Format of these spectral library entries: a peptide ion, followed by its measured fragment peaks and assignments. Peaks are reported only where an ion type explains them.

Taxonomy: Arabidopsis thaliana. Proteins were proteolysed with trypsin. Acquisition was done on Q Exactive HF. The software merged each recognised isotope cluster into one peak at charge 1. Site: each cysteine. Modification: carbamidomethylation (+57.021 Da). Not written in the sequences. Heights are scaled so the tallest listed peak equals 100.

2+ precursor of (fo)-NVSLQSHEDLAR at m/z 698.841
110.071	13 imm(H)
173.129	6 internal SL-CO
175.119	28 y1
201.124	9 internal SL
214.119	25 a2
242.113	57 b2
246.156	8 y2
301.150	7 a3
311.135	90 b3-H2O
329.145	46 b3
329.183	6 internal SLQ
359.239	29 y3
414.204	5 y7 2+
424.218	44 b4-H2O
442.229	9 b4
469.228	10 y8-H2O 2+
469.720	16 y8-NH3 2+
474.270	12 y4
478.236	10 y8 2+
569.782	7 y10-NH3 2+
603.312	21 y5
627.823	7 y11 2+
740.371	31 y6
809.389	5 y7-H2O
827.401	100 y7
937.453	9 y8-H2O
938.438	22 y8-NH3
955.460	71 y8
1038.449	9 b9
1068.542	62 y9
1155.573	78 y10
Est. probability: 90%